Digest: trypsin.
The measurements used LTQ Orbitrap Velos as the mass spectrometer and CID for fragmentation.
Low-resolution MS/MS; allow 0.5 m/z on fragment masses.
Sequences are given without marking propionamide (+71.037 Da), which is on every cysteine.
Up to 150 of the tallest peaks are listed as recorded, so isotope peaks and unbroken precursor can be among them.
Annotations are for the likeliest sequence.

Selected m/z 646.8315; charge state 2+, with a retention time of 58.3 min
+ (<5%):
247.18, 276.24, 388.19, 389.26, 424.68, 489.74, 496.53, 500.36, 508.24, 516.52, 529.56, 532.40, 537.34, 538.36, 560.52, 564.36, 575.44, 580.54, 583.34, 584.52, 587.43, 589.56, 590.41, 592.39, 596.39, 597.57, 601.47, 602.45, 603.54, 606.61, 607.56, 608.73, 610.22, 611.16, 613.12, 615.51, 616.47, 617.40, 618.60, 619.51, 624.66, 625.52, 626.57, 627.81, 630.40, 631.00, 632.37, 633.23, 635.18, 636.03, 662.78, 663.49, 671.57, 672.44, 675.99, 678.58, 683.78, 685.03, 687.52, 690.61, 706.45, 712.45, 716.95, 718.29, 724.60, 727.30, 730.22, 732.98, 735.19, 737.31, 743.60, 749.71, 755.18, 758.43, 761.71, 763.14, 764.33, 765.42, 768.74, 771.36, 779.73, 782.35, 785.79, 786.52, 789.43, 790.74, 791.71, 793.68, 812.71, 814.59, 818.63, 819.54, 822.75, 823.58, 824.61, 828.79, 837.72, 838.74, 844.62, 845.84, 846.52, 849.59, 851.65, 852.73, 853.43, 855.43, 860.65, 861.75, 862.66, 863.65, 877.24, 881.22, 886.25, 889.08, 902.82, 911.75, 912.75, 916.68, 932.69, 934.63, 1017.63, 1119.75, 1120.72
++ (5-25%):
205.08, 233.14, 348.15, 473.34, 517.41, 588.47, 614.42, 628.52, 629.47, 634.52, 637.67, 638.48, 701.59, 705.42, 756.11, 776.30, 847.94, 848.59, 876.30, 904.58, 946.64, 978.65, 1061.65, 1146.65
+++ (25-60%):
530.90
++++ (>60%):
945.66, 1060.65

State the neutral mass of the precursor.
1291.648 Da; that is (m/z − 1.00728) times 2.

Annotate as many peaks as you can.
- y3 +LEK, 389.26
- y4 +Q, 517.41
- y5 +A, 588.47
- y6 +L, 701.59
- y7 +F, 848.59
- y8 +P, 945.66
- y8^2, 473.34
- y9 +D, 1060.65
- y9^2, 530.90
- b2 +TM, 233.14
- b3 +D, 348.15
- b5 +PF, 592.39
- b6 +L, 705.42
- b8 +AQ, 904.58
- b9 +L, 1017.63
- b10 +E, 1146.65
- y4-NH3, 500.36
- b7-H2O, 758.43
- prec-H2O^2, 637.67
- y5 13C, 589.56
- b6 13C, 706.45
- y7 13C, 849.59
- y8 13C, 946.64
- y9 13C, 1061.65

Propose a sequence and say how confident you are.
TMDPFLAQLEK (99%)

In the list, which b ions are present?
b2, b3, b5, b6, b8, b9 and b10.

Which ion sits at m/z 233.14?
For m/z 233.14, the assignment is b2: the first 2 residues (TM), charge 1+.